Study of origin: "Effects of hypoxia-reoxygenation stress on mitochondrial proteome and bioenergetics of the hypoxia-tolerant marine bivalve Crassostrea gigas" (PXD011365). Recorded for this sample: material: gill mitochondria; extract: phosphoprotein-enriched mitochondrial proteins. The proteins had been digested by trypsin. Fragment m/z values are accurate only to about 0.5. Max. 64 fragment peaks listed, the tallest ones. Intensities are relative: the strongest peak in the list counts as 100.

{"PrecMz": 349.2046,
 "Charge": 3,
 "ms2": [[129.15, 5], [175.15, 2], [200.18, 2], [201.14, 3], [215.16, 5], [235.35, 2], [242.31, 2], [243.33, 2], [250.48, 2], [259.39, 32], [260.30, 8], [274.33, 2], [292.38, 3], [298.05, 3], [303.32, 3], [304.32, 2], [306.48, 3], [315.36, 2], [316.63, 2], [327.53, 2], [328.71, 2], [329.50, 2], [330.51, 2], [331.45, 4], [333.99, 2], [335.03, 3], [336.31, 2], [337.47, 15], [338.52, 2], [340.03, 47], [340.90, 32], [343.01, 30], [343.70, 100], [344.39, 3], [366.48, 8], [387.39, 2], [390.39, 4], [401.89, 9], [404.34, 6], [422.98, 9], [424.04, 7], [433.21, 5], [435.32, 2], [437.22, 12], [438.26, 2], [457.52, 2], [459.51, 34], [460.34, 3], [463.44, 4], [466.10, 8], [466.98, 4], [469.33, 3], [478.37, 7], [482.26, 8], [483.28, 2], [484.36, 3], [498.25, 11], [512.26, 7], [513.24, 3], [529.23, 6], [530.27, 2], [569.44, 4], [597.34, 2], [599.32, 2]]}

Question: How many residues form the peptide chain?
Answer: Residue count: 9.

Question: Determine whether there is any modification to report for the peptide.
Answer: No.

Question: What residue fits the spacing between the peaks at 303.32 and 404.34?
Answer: Gap: 101.02 | Match: threonine (T) | Residue mass: 101.05

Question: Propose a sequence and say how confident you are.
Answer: KADVDITKR (prob. 99%)

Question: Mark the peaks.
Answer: 200.18 [b2], 259.39 [y4^2+], 303.32 [y2], 404.34 [y3], 459.51 [y8^2+], 529.23 [b5], 530.27 [b5 isotope]